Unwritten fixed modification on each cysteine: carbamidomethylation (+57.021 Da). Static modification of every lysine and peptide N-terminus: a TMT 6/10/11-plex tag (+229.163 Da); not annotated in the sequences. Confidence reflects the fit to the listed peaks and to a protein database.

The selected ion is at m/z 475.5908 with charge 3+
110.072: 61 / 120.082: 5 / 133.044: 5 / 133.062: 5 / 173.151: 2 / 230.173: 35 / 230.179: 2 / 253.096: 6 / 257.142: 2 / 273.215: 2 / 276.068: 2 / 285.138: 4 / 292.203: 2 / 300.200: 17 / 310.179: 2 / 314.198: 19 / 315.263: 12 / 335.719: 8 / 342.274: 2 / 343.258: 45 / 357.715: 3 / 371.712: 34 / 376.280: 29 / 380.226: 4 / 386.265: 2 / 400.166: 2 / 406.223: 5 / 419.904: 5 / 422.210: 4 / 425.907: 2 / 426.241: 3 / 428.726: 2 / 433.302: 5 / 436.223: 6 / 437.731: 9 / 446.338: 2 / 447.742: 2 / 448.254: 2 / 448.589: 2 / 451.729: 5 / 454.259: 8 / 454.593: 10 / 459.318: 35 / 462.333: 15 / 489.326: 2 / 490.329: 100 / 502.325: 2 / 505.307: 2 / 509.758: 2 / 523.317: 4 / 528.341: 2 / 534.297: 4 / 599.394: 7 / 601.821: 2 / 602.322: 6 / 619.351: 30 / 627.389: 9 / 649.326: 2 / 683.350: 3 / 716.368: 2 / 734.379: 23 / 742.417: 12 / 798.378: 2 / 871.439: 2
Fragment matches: y1 = 376.280, y2 = 523.317, y3 = 683.350, y4 = 798.378, b1 = 343.258, b2 = 490.329, b3 = 627.389, b3++ = 314.198, b4 = 742.417, b4++ = 371.712, b5++ = 451.729, y2-CH4SO = 459.318, y2-H2O = 505.307, y3-CH4SO = 619.351, y4-CH4SO = 734.379, y5-CH4SO = 871.439, a1 = 315.263, a2 = 462.333, a3 = 599.394, parent-CH4SO+++ = 454.259, internal HD = 253.096, internal FH-CO = 257.142, internal DC = 276.068, internal FH = 285.138, internal FHD = 400.166, imm(H) = 110.072, imm(F) = 120.082, imm(C(cam)) = 133.044, cleaved tag = 230.173, parent-CH4SO+++ 13C = 454.593
Sequence: LFHDCM(ox)K
Certainty: 99%
Modified residues: oxidation on M6 | Matched intensity: 81% | Backbone bonds with an ion: 6 of 6 | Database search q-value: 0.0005 | Taxon: Desulfitobacterium hafniense | Neutral mass: 1423.751 Da

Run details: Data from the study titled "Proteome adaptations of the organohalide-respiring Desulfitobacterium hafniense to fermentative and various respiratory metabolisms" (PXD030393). Species sampled: Desulfitobacterium hafniense DCB-2. The peptides result from digestion with trypsin. MS instrument: Orbitrap Fusion Lumos | fragmentation: HCD.